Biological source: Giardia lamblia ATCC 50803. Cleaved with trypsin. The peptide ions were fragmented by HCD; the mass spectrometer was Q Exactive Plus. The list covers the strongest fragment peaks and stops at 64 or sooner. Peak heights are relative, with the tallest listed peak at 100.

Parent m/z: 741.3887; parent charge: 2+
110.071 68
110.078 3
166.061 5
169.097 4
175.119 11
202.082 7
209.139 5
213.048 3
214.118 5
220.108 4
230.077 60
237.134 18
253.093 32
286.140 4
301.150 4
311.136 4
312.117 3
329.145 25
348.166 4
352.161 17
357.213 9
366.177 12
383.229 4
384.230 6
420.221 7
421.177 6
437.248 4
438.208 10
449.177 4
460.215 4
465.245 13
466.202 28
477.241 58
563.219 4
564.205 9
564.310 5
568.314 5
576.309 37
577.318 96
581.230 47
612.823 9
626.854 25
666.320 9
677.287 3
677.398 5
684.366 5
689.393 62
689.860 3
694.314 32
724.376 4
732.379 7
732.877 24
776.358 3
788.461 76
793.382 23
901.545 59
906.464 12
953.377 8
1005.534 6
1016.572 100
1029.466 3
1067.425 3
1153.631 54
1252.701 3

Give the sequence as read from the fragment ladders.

The 2+ precursor at m/z 741.3887 corresponds to a neutral mass of 1480.763 Da.

The y ladder begins at 19.018 (water plus a proton) and is read from the C-terminus:
y1 175.119: +156.101 = R
y? 420.221: +245.102 = possibly M + N (order not shown)
y? 477.241: +57.020 = G
y? 576.309: +99.068 = V
y? 689.393: +113.084 = L/I
y? 788.461: +99.068 = V
y? 901.545: +113.084 = L/I
y? 1016.572: +115.027 = D
y? 1153.631: +137.059 = H
y? 1252.701: +99.070 = V
Taking the last y ion from MH+ leaves 229.07 = possibly D + N (order not shown)

b series, N-terminal residue first, counted from a proton (1.007):
b2 230.077: +229.070 = possibly D + N (order not shown)
b3 329.145: +99.068 = V
b4 466.202: +137.057 = H
b5 581.230: +115.028 = D
b6 694.314: +113.084 = L/I
b7 793.382: +99.068 = V
b8 906.464: +113.082 = L/I
b9 1005.534: +99.070 = V

These steps get as far as {229.070}VHDLVLVG{245.102}R, leaving the gaps open. L is written for L/I.

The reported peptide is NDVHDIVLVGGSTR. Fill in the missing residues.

229.070 Da is ND, whose residues add up to 229.070.
245.102 Da is GST, whose residues add up to 245.101.
Whole peptide: calculated 1480.763 Da, measured 1480.763.

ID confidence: 0.99
Identified fragments:
| m/z | ion |
|---|---|
| 1016.572 | y10 |
| 577.318 | y11²⁺ |
| 788.461 | y8 |
| 110.071 | immonium H |
| 689.393 | y7 |
| 230.077 | b2 |
| 901.545 | y9 |
| 477.241 | y5 |
| 1153.631 | y11 |
| 581.230 | b5 |
| 576.309 | y6 |
| 253.093 | internal HD |
| 694.314 | b6 |
| 466.202 | b4 |
| 329.145 | b3 |
| 626.854 | y12²⁺ |
| 732.877 | precursor-NH3²⁺ |
| 793.382 | b7 |
| 237.134 | internal VH |
| 352.161 | internal DVH |
| 465.245 | internal VHDI |
| 906.464 | b8 |
| 366.177 | internal HDI |
| 175.119 | y1 |
| 438.208 | a4 |
| 564.205 | b5-NH3 |
| 666.320 | a6 |
| 420.221 | y4 |
| 732.379 | precursor-H2O²⁺ |
| 202.082 | a2 |
| 1005.534 | b9 |
| 568.314 | y11-H2O²⁺ |
| 209.139 | internal VH-CO |
| 684.366 | y13²⁺ |
| 214.118 | internal VGG |
| 449.177 | b4-NH3 |
| 301.150 | a3 |
| 311.136 | b3-H2O |
| 460.215 | y5-NH3 |
| 563.219 | b5-H2O |
| 312.117 | b3-NH3 |
| 677.287 | b6-NH3 |
| 776.358 | b7-NH3 |
| 213.048 | b2-NH3 |
| 1252.701 | y12 |